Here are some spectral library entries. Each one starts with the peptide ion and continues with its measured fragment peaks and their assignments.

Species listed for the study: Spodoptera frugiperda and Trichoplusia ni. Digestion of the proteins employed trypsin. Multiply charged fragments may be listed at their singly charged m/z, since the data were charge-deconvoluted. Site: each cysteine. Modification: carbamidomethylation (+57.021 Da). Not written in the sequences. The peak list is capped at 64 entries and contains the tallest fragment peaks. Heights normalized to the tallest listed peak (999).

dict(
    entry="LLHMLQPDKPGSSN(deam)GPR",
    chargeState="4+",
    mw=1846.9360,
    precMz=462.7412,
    MZ=[120.080,129.103,136.076,149.046,167.055,175.119,178.236,185.092,199.180,213.087,217.137,223.064,226.119,244.130,251.151,269.106,323.174,329.193,341.019,341.181,342.999,359.028,364.181,364.234,382.191,429.088,444.165,444.225,445.119,467.280,475.268,495.275,523.262,531.251,535.587,580.366,606.306,608.360,611.796,618.290,623.332,625.384,625.392,651.319,675.308,754.350,772.359,784.345,883.434,900.455,1015.478,1015.485,1094.522,1112.536,1223.567,1318.632,1467.700],
    i=[10,126,11,10,31,27,13,13,10,37,12,20,43,58,54,40,24,256,45,74,12,999,23,193,64,750,12,32,154,35,55,161,11,13,11,182,26,118,11,13,12,59,11,10,66,26,832,29,16,134,25,38,39,392,83,28,49],
    ann=["","","","","","y1","","internal-PD-CO","a2","internal-PD","","","internal-QP","internal-DK","internal-LH","internal-HM","","y3","","internal-PDK","","","","b3","internal-LHM","","","y4","","a4","","b4","","y5","","a5","","b5","y12-H2O^2","y6","","","","","y7","y8-H2O","y8","","y9-NH3","y9","y10","","y11-H2O","y11","y12-NH3","","y14-NH3"]
)
Probability correct: 99%

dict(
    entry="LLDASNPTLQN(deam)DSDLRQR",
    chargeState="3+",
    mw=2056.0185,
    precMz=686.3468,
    MZ=[121.310,127.698,129.102,136.075,147.422,161.632,172.059,175.119,181.096,181.337,199.181,206.207,212.604,227.176,229.118,229.433,239.096,275.954,286.687,342.204,342.860,343.016,355.072,357.069,359.029,361.029,369.172,377.364,429.088,431.088,481.903,555.279,572.363,665.328,674.336,722.368,771.360,774.424,871.441,872.383,889.449,987.449,1004.482,1101.488,1425.701,1444.717,1557.759,1644.802,1715.838,1813.851,1830.858,1943.939],
    i=[16,16,15,19,34,18,17,39,20,19,273,23,20,108,25,19,46,24,29,103,20,33,96,109,188,151,25,22,215,231,26,40,48,38,33,388,30,38,27,25,357,28,61,29,65,261,60,243,408,72,999,204],
    ann=["","","","","","","","y1","","","a2","","","b2","internal-LD","","","","y4^2","b3","","","","","","","","","","","","internal-PTLQN(deam)","y4","y11-NH3^2","","y12^2","","y6","y7-H2O","","y7","y8-NH3","y8","","y12-H2O","","y13","y14","y15","y16-NH3","y16","y17"]
)
Probability correct: 99%

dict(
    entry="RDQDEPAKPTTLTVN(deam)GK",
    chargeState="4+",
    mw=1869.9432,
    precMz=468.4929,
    MZ=[120.081,129.102,130.087,136.076,147.113,153.002,173.129,175.120,178.236,186.123,201.123,204.134,212.106,236.869,244.167,249.472,272.137,297.193,319.161,381.624,385.255,412.255,418.228,459.739,515.222,519.279,644.265,668.331,710.413,782.652,783.360,812.361,931.524],
    i=[54,492,66,133,93,67,92,78,200,67,152,318,77,93,311,76,124,95,749,92,82,431,128,103,999,484,358,106,104,91,120,290,138],
    ann=["","y1-H2O","y1-NH3","","y1","","internal-TV-CO","","","y2-H2O","internal-TV","y2","","","","","b2","internal-PAK","y3","","","","y4","","b4","y5","b5","b12-NH3^2","","","","b7","y9"]
)
Probability correct: 99%

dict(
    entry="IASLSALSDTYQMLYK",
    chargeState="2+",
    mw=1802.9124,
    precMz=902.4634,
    MZ=[133.759,147.114,157.135,173.130,178.208,185.128,201.124,213.442,254.149,272.160,310.177,313.184,341.184,412.219,454.270,463.649,488.540,507.290,525.318,543.309,554.304,839.368,874.825,910.402,946.494,1061.501,1062.523,1115.552,1148.528,1261.620,1332.644,1338.246,1339.841,1419.675,1420.700],
    i=[93,119,132,148,149,743,225,100,775,940,216,161,223,236,155,144,141,185,136,178,458,175,146,191,169,429,153,155,999,879,692,154,169,697,473],
    ann=["","y1","a2","internal-SL-CO","","b2","internal-SL","","b3-H2O","b3","y2","","","","b5-H2O","","","","","b6","y4","","","","","y8","","","y9","y10","y11","","","y12",""]
)
Probability correct: 99%